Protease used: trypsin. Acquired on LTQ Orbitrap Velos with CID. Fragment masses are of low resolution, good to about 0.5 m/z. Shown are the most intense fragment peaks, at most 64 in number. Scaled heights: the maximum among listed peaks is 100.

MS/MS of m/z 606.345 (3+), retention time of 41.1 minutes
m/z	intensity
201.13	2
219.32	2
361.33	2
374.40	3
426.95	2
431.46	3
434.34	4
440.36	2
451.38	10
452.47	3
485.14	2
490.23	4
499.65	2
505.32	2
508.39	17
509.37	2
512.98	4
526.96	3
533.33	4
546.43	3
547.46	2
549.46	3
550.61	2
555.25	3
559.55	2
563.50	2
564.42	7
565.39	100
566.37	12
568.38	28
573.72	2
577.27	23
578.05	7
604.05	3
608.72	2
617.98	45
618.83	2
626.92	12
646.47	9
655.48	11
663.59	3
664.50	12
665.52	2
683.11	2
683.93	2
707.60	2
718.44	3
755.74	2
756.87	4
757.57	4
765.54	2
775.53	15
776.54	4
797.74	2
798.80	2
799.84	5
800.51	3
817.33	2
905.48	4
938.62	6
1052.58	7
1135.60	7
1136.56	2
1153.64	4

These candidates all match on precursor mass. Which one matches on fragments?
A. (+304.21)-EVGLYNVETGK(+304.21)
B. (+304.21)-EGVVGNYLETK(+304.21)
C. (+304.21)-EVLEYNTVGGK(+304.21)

(+304.21)-EVLEYNTVGGK(+304.21) (C). Matches among the b and y ions: 4 for A, 5 for B and 13 for C.

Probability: 99%
Assigned peaks: 440.36 (y6++) | 451.38 (y1) | 452.47 (y1 M+1) | 508.39 (y2) | 509.37 (y2 M+1) | 526.96 (b6++) | 533.33 (b2) | 565.39 (y3) | 566.37 (y3 M+1) | 568.38 (b7-H2O++) | 577.27 (b7++ or y8-H2O++) | 617.98 (b8-H2O++) | 626.92 (b8++) | 655.48 (b9++) | 664.50 (y4) | 665.52 (y4 M+1) | 757.57 (b4-H2O) | 765.54 (y5) | 775.53 (b4) | 776.54 (b4 M+1) | 938.62 (b5) | 1052.58 (b6) | 1135.60 (b7-H2O) | 1136.56 (b7-H2O M+1) | 1153.64 (b7)